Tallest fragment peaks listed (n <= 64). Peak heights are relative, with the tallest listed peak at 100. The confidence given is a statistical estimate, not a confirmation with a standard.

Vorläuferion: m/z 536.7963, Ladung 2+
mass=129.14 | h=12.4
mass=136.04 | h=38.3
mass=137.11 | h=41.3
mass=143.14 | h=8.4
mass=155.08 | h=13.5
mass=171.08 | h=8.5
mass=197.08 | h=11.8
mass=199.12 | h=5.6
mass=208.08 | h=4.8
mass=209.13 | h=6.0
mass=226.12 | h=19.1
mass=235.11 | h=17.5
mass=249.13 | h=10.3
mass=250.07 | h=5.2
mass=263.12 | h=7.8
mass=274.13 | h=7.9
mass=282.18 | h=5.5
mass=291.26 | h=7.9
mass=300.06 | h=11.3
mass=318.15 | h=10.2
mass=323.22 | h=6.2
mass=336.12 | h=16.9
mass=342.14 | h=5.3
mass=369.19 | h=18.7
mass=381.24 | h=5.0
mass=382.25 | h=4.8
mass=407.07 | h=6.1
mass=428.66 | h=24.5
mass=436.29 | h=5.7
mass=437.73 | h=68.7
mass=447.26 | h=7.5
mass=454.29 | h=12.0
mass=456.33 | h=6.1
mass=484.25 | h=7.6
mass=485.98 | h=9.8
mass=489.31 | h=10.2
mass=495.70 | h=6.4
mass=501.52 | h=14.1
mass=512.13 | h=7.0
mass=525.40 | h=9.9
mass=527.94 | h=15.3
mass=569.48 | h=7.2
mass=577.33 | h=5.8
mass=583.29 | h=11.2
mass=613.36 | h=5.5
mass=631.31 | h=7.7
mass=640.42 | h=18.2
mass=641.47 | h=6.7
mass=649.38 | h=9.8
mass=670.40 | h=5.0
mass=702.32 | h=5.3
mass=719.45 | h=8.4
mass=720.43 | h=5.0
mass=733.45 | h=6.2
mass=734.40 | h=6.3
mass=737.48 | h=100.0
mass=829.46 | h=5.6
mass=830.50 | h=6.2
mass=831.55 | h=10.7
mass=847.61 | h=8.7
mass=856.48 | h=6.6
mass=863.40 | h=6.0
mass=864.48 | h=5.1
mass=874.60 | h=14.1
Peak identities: {"137.11": "y1-H2O", "155.08": "y1", "171.08": "a2", "199.12": "b2", "208.08": "y2-H2O", "209.13": "y2-NH3", "226.12": "y2", "318.15": "b3-H2O", "336.12": "b3", "369.19": "y7++", "437.73": "y8++", "456.33": "y4", "527.94": "precursor-H2O++", "569.48": "y5", "640.42": "y6", "641.47": "y6 iso1", "719.45": "y7-H2O", "737.48": "y7", "829.46": "b8-H2O", "856.48": "y8-H2O", "874.60": "y8"}
Call: TPHPALTEAK(+8.01) [confident]
Theoretical neutral mass: 1071.5804 Da
Error: -2.2 ppm
Observed mass: 1071.578 Da
Residues the ladder does not order: T1-P2, T7-E8

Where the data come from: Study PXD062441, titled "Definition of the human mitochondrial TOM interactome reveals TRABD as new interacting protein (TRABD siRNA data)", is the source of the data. Source organism: Homo sapiens. Sample details: strain: HEK293 Flp-In T-REx; material: whole cell lysate; medium: SILAC DMEM high glucose with 10% dialyzed FBS; time: 72 h after siRNA transfection; silac mix: TRABD siRNA versus non-targeting siRNA. Protease used: trypsin. Mass spectrometer Orbitrap Ascend, fragmentation HCD. MS2 resolution: low (0.5 m/z tolerance).